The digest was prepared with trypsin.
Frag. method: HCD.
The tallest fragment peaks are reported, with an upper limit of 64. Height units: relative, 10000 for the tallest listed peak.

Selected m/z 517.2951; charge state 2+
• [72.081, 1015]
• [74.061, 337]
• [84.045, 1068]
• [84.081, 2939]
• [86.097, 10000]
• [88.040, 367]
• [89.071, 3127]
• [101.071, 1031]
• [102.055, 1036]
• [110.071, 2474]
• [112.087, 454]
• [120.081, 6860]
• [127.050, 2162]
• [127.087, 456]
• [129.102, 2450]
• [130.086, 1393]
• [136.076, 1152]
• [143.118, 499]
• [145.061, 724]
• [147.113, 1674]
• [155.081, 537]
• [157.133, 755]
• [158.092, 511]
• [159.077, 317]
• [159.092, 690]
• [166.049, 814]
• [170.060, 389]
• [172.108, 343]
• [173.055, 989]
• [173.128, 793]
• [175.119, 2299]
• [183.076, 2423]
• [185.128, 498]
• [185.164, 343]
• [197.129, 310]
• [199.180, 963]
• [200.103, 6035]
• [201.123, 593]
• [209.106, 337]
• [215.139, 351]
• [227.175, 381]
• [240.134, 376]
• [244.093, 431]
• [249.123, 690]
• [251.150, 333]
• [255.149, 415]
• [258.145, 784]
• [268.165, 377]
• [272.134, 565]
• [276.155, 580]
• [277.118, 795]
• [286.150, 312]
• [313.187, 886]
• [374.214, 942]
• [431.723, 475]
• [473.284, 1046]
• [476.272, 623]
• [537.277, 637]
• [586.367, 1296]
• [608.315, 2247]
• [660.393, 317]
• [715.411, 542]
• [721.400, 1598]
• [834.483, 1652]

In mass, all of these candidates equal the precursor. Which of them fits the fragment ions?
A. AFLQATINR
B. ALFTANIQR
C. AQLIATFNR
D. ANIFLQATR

C

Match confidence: firm
Fragment assignments:
y1	175.12
y4	537.28
y5	608.32
y6	721.40
y7	834.48
b2	200.10
b3	313.19
y1-17	158.09
y2-17	272.13
b2-17	183.08
a2	172.11
int IA-28	157.13
int IA	185.13
int LI-28	199.18
int LI	227.18
int TF	249.12
immonium T	74.06
immonium Q-17	84.05
immonium L/I	86.10
immonium Q	101.07
immonium R-17	112.09
immonium F	120.08